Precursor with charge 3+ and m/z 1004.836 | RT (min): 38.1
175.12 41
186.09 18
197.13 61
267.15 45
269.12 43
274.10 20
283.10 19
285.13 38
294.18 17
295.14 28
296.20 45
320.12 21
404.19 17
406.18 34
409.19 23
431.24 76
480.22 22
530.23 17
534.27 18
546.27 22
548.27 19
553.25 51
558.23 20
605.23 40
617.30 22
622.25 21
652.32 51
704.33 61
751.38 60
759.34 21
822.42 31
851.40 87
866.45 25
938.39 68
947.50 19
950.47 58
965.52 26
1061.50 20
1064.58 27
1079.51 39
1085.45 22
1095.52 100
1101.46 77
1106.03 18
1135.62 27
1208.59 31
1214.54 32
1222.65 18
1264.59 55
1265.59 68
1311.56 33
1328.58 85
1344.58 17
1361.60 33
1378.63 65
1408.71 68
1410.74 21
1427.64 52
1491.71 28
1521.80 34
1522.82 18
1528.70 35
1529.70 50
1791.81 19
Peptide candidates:
* LTVPGNHFVVASGELINGQEVFSADHFK (99%)
Modifications: none; Theoretical neutral mass: 3011.5141 Da; Explained intensity: 50%; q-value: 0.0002; Protein's organism: Flavobacterium johnsoniae; Measured neutral mass: 3011.486 Da; Order not fixed by the main ion series: L1-F8, G13-E14, G18-Q19, F27-K28
Annotation: 197.13 = b2-H2O; 269.12 = int(PGN); 274.10 = int(SGE); 294.18 = y2; 296.20 = b3-H2O; 406.18 = int(PGNH); 431.24 = y3; 546.27 = y4; 553.25 = int(PGNHF); 617.30 = y5; 652.32 = int(PGNHFV); 704.33 = y6; 851.40 = y7; 866.45 = b8; 947.50 = b9-H2O; 950.47 = y8; 965.52 = b9; 1061.50 = y9-H2O; 1064.58 = b10; 1079.51 = y9; 1135.62 = b11; 1222.65 = b12; 1264.59 = y11; 1265.59 = y11 iso1; 1361.60 = y12-NH3; 1378.63 = y12; 1408.71 = b14; 1491.71 = y13; 1521.80 = b15

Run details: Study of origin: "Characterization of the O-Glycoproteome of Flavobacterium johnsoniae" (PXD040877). The sample under study is from Flavobacterium johnsoniae UW101. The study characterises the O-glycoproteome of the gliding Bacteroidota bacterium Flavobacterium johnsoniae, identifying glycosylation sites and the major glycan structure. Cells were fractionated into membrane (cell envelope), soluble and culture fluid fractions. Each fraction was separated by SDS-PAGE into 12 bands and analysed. The protease here was trypsin. MS used: Orbitrap Fusion Lumos.